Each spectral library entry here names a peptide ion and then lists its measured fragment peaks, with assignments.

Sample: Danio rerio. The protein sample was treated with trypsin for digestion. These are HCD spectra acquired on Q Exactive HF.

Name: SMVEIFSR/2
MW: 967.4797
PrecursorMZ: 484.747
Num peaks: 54
110.072 39
111.107 8
115.248 7
117.770 8
120.081 100 imm. F
129.103 36
130.066 13
130.086 22
136.076 27
140.188 8
140.784 8
141.183 8
143.082 34
143.118 15
144.704 9
147.100 8
147.113 26
159.077 8
159.092 20
173.129 42
175.119 45 y1
187.144 28
191.085 36 a2
199.107 12
201.124 25
213.130 40
213.155 16
215.139 21
219.079 25 b2
229.119 13
233.127 11
242.149 11
272.130 11
274.120 15
301.443 11
312.181 9
396.203 9
409.217 13 y3
450.246 9
461.757 9
476.261 12
480.257 16
522.304 25 y4
578.319 12
633.362 10
643.332 9
651.342 38 y5
652.354 11
665.354 15
723.357 8
750.412 53 y6
751.426 14
764.400 10
767.414 31
Certainty: near certain